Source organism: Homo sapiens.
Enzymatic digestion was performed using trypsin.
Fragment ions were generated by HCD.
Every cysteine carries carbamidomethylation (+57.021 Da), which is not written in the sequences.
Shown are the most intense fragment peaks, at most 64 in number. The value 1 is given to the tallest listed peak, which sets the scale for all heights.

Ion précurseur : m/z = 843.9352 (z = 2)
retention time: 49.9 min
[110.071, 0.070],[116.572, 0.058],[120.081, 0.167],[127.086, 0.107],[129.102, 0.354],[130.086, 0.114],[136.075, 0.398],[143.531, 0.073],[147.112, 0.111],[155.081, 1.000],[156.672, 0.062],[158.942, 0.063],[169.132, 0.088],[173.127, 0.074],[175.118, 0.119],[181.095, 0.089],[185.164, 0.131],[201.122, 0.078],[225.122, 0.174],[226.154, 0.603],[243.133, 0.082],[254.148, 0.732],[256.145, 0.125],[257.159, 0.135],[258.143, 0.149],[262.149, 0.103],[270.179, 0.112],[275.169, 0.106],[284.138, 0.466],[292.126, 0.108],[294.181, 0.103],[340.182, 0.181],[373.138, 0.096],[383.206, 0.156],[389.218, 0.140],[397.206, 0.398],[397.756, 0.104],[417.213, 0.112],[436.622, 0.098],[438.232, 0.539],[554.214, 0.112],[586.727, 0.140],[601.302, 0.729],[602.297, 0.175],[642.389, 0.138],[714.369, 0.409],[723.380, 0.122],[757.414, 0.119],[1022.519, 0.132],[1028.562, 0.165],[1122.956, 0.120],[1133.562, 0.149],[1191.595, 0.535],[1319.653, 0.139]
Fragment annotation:
254.148	internal-PGV
601.302	y4
438.232	y3
1191.595	y9
714.369	y5
397.206	b4
136.075	imm(Y)
129.102	y1-H2O
340.182	b3
225.122	b2-H2O
258.143	y2-NH3
257.159	y2-H2O
130.086	y1-NH3
417.213	internal-PGVY
147.112	y1
275.169	y2
243.133	b2
Match: [Acetyl]-SLPGVYTNVIYYQK
Chance of being right: 99%
Also possible: nothing close
Monoisotopic mass: 1685.8665 Da
Error: -6.3 ppm
Explained intensity: 47%
Taxon: Homo sapiens
Precursor neutral mass: 1685.856 Da
Order taken from the database: S1-L2, Y6-V9